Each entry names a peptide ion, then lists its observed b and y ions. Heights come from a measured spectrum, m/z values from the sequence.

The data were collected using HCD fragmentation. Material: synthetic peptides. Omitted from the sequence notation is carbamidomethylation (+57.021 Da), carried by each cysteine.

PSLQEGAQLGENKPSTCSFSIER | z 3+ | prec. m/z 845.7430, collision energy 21
175.119	22	y1
185.092	68	b2
298.176	43	b3
304.162	5	y2
426.235	69	b4
504.278	6	y4
555.277	72	b5
592.274	34	y10++
612.299	12	b6
656.322	16	y11++
676.844	6	b13++
683.336	24	b7
713.343	34	y12++
738.378	7	y6
777.865	9	y13++
806.375	68	y14++
811.394	36	b8
862.917	43	y15++
898.409	6	y7
899.425	8	b17++
924.479	32	b9
926.947	16	y16++
962.465	19	y17++
981.500	8	b10
990.976	50	y18++
999.456	9	y8
1016.476	28	b19++
1055.497	50	y19++
1086.488	6	y9
1110.543	22	b11
1119.526	31	y20++
1176.068	29	y21++
1183.541	100	y10
1219.584	48	y22++
1224.585	15	b12
1352.680	8	b13

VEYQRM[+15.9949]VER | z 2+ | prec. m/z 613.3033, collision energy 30
175.119	100	y1
229.118	39	b2
304.162	6	y2
392.182	4	b3
403.230	5	y3
412.192	3	b6++
499.248	99	y7++
550.265	9	y4
676.341	12	b5
922.445	4	b7
1051.488	38	b8

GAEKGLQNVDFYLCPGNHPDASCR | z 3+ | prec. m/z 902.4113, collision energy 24
129.066	5	b2
175.119	5	y1
258.108	5	b3
335.150	3	y2
386.203	8	b4
421.682	11	y7++
422.182	11	y3
443.225	13	b5
478.704	4	y8++
493.219	33	y4
506.757	7	b10++
507.215	2	y9++
555.741	100	y10++
556.309	14	b6
580.291	11	b11++
635.756	35	y11++
661.822	13	b12++
684.367	16	b7
692.298	17	y12++
705.298	87	y6
718.364	5	b13++
773.830	14	y13++
798.410	12	b8
842.357	19	y7
847.364	30	y14++
875.417	3	b16++
904.878	26	y15++
954.412	17	y16++
956.400	6	y8
1000.968	33	b18++
1011.433	22	y17++
1075.463	22	y18++
1107.008	13	b20++
1110.474	85	y10
1132.005	10	y19++
1142.526	5	b21++
1159.574	18	b11
1160.515	62	y20++
1224.563	2	y21++
1270.505	26	y11
1322.638	15	b12
1383.589	10	y12
1435.722	15	b13
1595.752	13	b14
1863.869	3	b17

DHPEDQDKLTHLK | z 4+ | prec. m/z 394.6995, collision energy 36
147.113	35	y1
199.132	3	y3++
253.093	100	b2
260.197	17	y2
306.197	1	y5++
350.146	6	b3
397.256	15	y3
479.188	8	b4
498.303	19	y4
594.215	5	b5
611.388	14	y5
739.482	2	y6
854.509	2	y7

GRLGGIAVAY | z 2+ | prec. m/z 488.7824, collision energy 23
182.081	61	y1
214.130	1	b2
253.118	73	y2
277.674	1	b6++
313.193	9	b7++
327.214	1	b3
352.187	5	y3
362.727	39	b8++
398.245	27	b9++
423.224	2	y4
441.257	1	b5
554.341	7	b6
625.378	40	b7
724.446	100	b8
763.435	1	y8
795.484	62	b9

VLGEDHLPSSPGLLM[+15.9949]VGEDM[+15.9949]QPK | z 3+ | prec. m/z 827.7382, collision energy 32
147.113	21	y1
244.166	41	y2
519.260	23	y4
651.310	36	b6
651.838	16	b13++
764.394	100	b7
820.351	85	y7
919.419	45	y8
1035.510	27	b10
1066.454	29	y9
1189.585	27	b12
1302.669	26	b13

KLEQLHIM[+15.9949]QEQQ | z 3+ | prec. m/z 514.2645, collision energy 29
147.076	100	y1
242.186	7	b2
275.135	3	y2
371.229	4	b3
375.219	6	b6++
431.761	3	b7++
499.287	3	b4
505.279	47	b8++
569.308	49	b9++
612.372	5	b5
633.829	67	b10++
697.858	47	b11++
749.430	6	b6
862.515	7	b7
1009.550	4	b8
1266.651	2	b10

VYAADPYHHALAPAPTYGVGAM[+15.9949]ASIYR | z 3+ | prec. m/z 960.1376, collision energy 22
263.139	15	b2
334.176	9	b3
520.240	11	b5
538.298	9	y4
563.259	17	b10++
602.295	8	y11++
619.801	18	b11++
655.320	66	b12++
701.345	92	y13++
739.365	87	b14++
756.371	11	y6
785.390	100	y15++
820.909	23	y16++
838.415	18	b16++
884.429	54	y8
919.947	20	b17++
948.457	27	b18++
983.498	13	y9
997.992	33	b19++
1026.502	12	b20++
1040.519	52	y10
1062.021	15	b21++
1180.086	31	y22++
1203.583	20	y11
1237.600	12	y23++
1238.595	26	b11
1273.118	10	y24++
1308.637	17	y25++
1309.632	72	b12
1401.683	47	y13
1477.722	32	b14
1569.773	17	y15
1640.810	8	y16

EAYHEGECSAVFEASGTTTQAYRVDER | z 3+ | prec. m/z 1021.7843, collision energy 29
175.119	15	y1
304.162	100	y2
501.209	22	b4
630.252	27	b5
742.360	5	y13++
777.879	16	y14++
842.400	6	y15++
915.935	14	y16++
965.469	9	y17++
976.346	5	b8
1000.987	8	y18++
1044.503	12	y19++
1124.519	32	y20++
1134.416	7	b10
1189.040	10	y21++
1217.551	98	y22++
1273.548	16	b23++
1282.072	76	y23++
1350.601	16	y24++
1380.596	35	b25++

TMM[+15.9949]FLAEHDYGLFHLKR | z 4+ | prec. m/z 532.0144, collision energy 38
175.119	100	y1
234.147	21	y5+++
277.182	49	y4++
303.214	41	y2
350.716	19	y5++
380.131	11	b3
416.298	92	y3
429.232	16	y10+++
435.769	20	y7++
495.925	7	y12+++
517.301	24	y8++
527.199	6	b4
533.619	5	y13+++
553.357	97	y4
574.814	26	y9++
643.344	62	y10++
700.425	64	y5
707.865	16	y11++
743.383	38	y12++
799.926	31	y13++
813.509	17	y6
870.531	74	y7
1033.594	69	y8
1148.621	62	y9
1285.680	15	y10